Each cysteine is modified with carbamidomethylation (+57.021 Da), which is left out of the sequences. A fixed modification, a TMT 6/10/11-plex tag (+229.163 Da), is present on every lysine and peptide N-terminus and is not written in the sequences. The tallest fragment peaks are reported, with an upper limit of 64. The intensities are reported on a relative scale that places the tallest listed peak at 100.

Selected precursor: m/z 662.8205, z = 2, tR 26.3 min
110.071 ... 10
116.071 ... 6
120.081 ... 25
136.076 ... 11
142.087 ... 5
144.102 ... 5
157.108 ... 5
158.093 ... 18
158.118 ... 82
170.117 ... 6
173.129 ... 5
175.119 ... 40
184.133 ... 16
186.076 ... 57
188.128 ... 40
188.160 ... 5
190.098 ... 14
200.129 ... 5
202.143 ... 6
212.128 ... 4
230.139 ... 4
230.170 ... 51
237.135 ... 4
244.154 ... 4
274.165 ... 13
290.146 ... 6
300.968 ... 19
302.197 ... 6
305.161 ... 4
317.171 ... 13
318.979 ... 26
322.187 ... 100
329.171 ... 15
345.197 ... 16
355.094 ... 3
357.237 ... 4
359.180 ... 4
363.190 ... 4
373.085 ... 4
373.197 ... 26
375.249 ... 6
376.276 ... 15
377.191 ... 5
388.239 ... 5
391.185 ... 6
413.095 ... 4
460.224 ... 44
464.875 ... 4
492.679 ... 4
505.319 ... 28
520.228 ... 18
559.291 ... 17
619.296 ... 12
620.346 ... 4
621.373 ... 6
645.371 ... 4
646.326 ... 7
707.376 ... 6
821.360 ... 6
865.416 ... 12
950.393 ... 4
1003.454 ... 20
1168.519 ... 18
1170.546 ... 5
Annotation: 175.119 y1+ +R, 322.187 y2+ +F, 865.416 y7+, 345.197 b1+ +D, 460.224 b2+ +D, 559.291 b3+ +V, 646.326 b4+ +S, 1003.454 b7+ +NQD, 157.108 y1-H2O+, 158.093 y1-NH3+, 305.161 y2-NH3+, 120.081 imm F, 230.170 whole tag
Candidate peptides:
- DDVSNQDFR [98%]
Mods: only the fixed ones
Elemental formula: C52[13C]4H86N15[15N]O21
Precursor mass error: +0.5 ppm
Explained intensity: 38%
Protein: Cytosolic phospholipase A2 epsilon (Pla2g4e, Q50L42)
Protein positions: 528-536
Order not shown by the fragments: N5-D7

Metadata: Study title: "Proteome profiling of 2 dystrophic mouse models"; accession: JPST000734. Organism(s): Mus musculus. Sample conditions: strain: C57BL/6 background; material: tibialis anterior muscle; health: mixed: healthy and Duchenne muscular dystrophy models; multiplexed genotypes: wild type, mdx, mdx52 (3 mice each); fraction: IEF fraction 06. For digestion, trypsin was used. Recorded with HCD fragmentation (instrument: Q Exactive).